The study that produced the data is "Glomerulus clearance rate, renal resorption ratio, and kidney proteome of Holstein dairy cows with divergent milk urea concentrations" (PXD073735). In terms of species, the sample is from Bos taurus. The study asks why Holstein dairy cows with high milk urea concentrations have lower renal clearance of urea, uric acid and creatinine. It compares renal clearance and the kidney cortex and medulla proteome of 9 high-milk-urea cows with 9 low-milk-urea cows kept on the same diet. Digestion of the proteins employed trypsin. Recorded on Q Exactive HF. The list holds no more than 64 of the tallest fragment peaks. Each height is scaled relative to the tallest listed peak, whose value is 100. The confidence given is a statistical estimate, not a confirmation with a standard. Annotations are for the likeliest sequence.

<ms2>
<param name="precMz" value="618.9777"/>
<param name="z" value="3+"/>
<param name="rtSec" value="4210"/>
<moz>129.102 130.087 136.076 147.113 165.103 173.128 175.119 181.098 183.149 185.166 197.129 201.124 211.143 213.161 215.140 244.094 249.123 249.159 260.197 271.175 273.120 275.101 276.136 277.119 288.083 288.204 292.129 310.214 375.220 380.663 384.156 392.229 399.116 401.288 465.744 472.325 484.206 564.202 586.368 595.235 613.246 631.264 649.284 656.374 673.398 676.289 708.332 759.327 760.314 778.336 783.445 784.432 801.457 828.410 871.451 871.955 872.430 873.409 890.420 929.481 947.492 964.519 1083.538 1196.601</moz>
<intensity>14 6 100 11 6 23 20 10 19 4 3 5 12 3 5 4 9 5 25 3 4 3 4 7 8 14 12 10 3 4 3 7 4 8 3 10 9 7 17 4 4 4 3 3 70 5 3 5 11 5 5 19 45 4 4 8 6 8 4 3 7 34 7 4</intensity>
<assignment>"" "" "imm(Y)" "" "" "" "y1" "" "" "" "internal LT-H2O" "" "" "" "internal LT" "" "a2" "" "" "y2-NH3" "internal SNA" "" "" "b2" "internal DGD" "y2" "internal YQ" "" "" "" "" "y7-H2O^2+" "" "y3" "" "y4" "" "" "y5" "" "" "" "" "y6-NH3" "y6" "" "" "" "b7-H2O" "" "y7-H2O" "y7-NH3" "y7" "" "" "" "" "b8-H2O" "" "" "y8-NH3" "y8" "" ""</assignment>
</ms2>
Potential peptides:
  FQ[+0.9840]DGDLTLYQSNAILR | 0.80
  FQDGDLTLYQSNAILR picked at isotope +1 | 0.10
Measured neutral mass: 1853.911 Da